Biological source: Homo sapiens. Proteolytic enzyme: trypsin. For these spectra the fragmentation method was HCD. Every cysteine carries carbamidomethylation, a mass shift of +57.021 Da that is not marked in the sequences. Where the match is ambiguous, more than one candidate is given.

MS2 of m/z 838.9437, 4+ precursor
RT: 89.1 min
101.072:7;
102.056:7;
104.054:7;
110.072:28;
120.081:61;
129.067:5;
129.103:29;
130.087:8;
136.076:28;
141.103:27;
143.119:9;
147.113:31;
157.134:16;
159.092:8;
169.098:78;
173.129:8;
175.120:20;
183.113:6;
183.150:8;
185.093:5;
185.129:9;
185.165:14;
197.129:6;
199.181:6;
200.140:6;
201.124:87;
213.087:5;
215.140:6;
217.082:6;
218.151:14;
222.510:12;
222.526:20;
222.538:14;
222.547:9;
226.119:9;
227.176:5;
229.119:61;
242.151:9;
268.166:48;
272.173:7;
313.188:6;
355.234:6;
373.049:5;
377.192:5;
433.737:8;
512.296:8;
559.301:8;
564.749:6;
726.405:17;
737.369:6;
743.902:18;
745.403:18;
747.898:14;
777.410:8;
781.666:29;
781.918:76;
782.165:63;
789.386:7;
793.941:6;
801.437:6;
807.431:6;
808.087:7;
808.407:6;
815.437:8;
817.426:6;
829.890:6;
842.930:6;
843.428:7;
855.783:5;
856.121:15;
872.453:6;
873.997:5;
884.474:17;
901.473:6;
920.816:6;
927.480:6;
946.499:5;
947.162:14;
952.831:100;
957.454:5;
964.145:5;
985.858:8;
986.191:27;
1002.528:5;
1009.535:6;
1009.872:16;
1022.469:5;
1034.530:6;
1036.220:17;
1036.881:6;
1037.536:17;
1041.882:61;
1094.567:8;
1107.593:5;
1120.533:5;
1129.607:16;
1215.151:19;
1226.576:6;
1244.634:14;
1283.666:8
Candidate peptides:
  VEPAVPGHHGLALGNSALHHLDALDQLLEEAK with an M+1 precursor (0.90)
PTMs: none; Chemical formula: C148H235N43O46; Theoretical neutral mass: 3350.7371 Da; Share of listed intensity explained: 54%; Source protein: ADP-ribosylation factor-binding protein GGA3 (GGA3, Q9NZ52); Species: Homo sapiens; Observed mass: 3351.746 Da (M+1 peak); Residues whose order the peaks leave open: V1-E2, P6-G7, H9-L11, A12-L13, G14-H19, H20-L21, A23-E29
Interpreted peaks: 147.113: y1 | 218.151: y2 | 1129.607: y10 | 1244.634: y11 | 747.898: y13^2 | 1037.536: y19^2 | 855.783: y24^3 | 901.473: y25^3 | 952.831: y27^3 | 985.858: y28^3 | 1009.535: y29^3 | 1041.882: y30^3 | 781.666: y30^4 | 229.119: b2 | 1094.567: b11 | 1002.528: b29^3 | 129.103: y1-18 | 130.087: y1-17 | 200.140: y2-18 | 927.480: y8-18 | 201.124: a2 | 242.151: internal GLA | 268.166: internal PAV | 355.234: internal QLL | 559.301: internal PAVPGH | 101.072: imm Q | 102.056: imm E | 110.072: imm H | 781.918: y30^4 13C | 782.165: y30^4 13C2 | 856.121: y24^3 13C | 986.191: y28^3 13C | 1009.872: y29^3 13C